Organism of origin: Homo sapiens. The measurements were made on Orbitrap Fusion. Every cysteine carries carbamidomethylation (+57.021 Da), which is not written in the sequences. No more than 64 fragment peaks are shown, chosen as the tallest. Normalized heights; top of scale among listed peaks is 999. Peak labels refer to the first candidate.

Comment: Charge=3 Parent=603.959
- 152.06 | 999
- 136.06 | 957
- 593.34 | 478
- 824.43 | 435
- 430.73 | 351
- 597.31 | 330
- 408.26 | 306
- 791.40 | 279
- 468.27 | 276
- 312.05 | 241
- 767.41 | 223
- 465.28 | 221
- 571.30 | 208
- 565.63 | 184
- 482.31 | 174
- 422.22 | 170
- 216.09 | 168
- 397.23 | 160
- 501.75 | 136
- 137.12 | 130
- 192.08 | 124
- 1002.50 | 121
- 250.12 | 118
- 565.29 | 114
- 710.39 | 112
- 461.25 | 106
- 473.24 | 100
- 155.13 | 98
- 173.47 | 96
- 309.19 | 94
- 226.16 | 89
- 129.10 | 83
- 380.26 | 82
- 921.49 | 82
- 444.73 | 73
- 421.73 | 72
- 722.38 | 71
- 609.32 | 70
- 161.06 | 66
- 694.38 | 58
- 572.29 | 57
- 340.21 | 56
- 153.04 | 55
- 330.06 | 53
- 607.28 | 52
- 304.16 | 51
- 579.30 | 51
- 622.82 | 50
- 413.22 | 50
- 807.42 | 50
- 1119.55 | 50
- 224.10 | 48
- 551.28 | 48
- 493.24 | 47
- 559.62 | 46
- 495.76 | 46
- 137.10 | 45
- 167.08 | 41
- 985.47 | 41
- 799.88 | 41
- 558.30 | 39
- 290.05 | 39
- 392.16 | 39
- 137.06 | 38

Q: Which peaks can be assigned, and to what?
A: 155.13 = y1 +K[Label:13C(6)15N(2)], 226.16 = y2 +A, 340.21 = y3 +N, 397.23 = y4 +G, 468.27 = y5 +A, 597.31 = y6 +E, 710.39 = y7 +L, 767.41 = y8 +G, 824.43 = y9 +G, 921.49 = y10 +P, 461.25 = y10++, 309.19 = b3 +R[Label:13C(6)15N(4)]AA, 408.26 = b4 +V, 465.28 = b5 +G, 593.34 = b6 +Q, 722.38 = b7 +E, 607.28 = b12++, 137.12 = y1-H2O, 579.30 = y6-H2O, 495.76 = y11-H3PO4++, 1119.55 = y12-H3PO4, 791.40 = b8-H3PO4, 444.73 = b9-H3PO4++, 473.24 = b10-H3PO4++, 1002.50 = b11-H3PO4, 501.75 = b11-H3PO4++, 558.30 = b12-H3PO4++, 622.82 = b13-H3PO4++, 380.26 = a4, 694.38 = a7, 571.30 = precursor-H3PO4+++

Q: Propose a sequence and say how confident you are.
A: R[Label:13C(6)15N(4)]AAVGQES[Phospho]PGGLEAGNAK[Label:13C(6)15N(2)] (confidence 0.99)

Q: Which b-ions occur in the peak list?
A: b3, b4, b5, b6, b7 and b12.

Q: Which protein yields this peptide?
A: Sister chromatid cohesion protein PDS5 homolog A (PDS5A, Q29RF7), residues 1298 to 1315.